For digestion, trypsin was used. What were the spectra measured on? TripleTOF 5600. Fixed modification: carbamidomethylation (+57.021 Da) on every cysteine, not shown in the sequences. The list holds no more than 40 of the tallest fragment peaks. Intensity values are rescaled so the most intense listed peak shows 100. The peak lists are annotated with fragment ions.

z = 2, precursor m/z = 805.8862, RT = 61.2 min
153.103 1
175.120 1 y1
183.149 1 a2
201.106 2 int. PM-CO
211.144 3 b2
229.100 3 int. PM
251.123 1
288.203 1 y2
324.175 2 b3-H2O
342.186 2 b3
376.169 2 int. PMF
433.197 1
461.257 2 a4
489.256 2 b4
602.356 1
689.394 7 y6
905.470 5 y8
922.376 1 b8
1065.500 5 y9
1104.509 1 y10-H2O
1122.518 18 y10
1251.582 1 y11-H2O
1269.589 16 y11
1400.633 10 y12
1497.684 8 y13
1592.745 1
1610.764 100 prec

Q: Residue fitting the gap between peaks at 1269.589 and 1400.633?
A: The match is methionine (M): gap 131.044, residue mass 131.040.

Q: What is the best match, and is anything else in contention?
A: LPMFGCTDSSQVLR, secure

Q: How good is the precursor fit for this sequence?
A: Error in ppm: -0.9 (calculated m/z 805.8869).

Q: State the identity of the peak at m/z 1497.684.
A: The signal at m/z 1497.684 is annotated y13: the last 13 residues (PMFGCTDSSQVLR), charge 1+.

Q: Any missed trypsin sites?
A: No site was missed.

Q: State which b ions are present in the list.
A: b2, b3, b4 and b8.